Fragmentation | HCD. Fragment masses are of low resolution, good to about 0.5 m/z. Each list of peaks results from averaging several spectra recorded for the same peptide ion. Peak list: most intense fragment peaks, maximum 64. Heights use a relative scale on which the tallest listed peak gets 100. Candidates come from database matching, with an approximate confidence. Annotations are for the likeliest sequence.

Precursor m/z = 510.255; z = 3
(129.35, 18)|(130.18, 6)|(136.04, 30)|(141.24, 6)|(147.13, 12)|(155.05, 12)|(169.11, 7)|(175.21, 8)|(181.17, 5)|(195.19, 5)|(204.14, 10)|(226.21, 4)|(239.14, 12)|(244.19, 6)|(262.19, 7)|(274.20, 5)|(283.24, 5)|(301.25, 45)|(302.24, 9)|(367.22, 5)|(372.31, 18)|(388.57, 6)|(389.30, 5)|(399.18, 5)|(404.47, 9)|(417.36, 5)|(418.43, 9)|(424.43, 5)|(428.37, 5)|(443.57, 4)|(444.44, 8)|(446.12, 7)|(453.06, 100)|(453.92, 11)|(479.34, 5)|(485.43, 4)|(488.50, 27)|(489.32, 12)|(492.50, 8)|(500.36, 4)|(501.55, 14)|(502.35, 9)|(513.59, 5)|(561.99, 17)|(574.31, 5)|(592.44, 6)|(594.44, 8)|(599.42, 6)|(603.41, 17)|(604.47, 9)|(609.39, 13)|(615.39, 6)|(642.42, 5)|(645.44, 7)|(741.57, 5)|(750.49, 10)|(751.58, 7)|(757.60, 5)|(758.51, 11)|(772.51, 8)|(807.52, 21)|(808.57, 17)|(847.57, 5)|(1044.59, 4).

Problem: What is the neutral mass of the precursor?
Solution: 1527.743 Da, obtained as 3 × (m/z − 1.00728).

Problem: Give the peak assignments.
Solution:
ion	m/z
y1 +K	147.13
y2 +G	204.14
y3 +P	301.25
y4 +A	372.31
y5 +L	485.43
y6 +N	599.42
y8 +GT	757.60
b2 +TH	239.14
b3 +Q	367.22
b6 +QGG	609.39
b7 +Y	772.51
b10 +GTN	1044.59
y3-H2O	283.24
immonium Y	136.04

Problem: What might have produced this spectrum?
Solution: THQQGGYGTNLAPGK
How sure: very strong

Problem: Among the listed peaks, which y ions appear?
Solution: y1, y2, y3, y4, y5, y6 and y8.

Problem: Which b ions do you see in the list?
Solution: b2, b3, b6, b7 and b10.